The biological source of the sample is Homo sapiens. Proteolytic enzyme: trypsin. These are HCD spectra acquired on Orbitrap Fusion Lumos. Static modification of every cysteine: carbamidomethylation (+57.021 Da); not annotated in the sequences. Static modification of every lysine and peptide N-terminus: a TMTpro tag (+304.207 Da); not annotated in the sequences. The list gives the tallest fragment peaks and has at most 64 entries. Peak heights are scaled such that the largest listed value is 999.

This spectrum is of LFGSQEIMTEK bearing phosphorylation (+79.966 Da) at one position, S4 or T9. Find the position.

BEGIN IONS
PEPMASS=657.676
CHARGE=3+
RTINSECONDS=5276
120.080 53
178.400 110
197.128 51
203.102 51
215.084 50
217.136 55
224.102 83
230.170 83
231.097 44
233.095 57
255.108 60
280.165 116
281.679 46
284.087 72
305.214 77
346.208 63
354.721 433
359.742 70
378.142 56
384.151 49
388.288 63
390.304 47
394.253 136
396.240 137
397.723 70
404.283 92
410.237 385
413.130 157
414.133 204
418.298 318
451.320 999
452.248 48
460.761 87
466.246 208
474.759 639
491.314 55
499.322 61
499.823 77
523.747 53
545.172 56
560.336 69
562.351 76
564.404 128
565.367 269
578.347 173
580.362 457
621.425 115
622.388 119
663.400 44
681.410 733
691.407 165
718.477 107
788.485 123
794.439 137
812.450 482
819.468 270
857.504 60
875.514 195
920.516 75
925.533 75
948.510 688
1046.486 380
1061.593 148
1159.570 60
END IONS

y3+ at 681.410, y4+ at 812.450 and b6+ at 1046.486 can be explained by S4 but not by T9. Modification site S4, peptide LFGS(ph)QEIMTEK.

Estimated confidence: 99%
Peak annotations:
mz,ion
120.080,imm(F)
203.102,int(TE-CO)
215.084,int(MT-H2O)
231.097,int(TE)
233.095,int(MT)
281.679,y2-H2O++
305.214,whole tag
390.304,a1+
397.723,y4-H2O++
418.298,b1+
451.320,y1+
562.351,y2-H2O+
565.367,b2+
580.362,y2+
622.388,b3+
663.400,y3-H2O+
681.410,y3+
691.407,b4-H3PO4+
794.439,y4-H2O+
812.450,y4+
819.468,b5-H3PO4+
925.533,y5+
948.510,b6-H3PO4+
1046.486,b6+
1061.593,b7-H3PO4+
1159.570,b7+